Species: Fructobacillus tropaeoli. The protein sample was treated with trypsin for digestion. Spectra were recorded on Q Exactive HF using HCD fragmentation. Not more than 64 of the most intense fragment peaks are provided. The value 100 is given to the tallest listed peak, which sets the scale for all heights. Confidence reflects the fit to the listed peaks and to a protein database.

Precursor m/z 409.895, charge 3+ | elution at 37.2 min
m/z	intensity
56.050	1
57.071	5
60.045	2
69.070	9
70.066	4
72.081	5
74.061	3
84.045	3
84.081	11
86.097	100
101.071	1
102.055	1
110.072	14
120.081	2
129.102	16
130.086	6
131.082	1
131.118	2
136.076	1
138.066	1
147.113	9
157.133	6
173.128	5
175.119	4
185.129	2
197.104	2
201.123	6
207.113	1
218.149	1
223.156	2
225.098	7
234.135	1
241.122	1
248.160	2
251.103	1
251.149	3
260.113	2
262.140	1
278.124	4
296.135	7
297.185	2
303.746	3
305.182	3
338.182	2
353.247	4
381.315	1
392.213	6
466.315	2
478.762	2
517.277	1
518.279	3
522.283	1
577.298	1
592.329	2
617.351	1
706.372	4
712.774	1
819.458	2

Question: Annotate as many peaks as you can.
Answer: 147.11 y1, 74.06 y1^2, 248.16 y2, 305.18 y3, 392.21 y4, 592.33 y6, 706.37 y7, 819.46 y8, 478.76 y9^2, 522.28 y10^2, 185.13 b2, 129.10 y1-H2O, 130.09 y1-NH3, 157.13 a2, 173.13 SL-CO internal, 197.10 SH-CO internal, 201.12 SL internal, 223.16 HL-CO internal, 225.10 SH internal, 251.15 HL internal, 278.12 ASH-H2O internal, 296.14 ASH internal, 338.18 SHL internal, 60.05 immonium S, 84.08 immonium K-NH3, 86.10 immonium L/I, 110.07 immonium H

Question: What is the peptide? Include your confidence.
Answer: IASHLNSLSGTK
Estimated confidence: near certain, 99%

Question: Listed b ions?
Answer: b2.

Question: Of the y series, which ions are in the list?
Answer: y1, y2, y3, y4, y6, y7, y8, y9 and y10.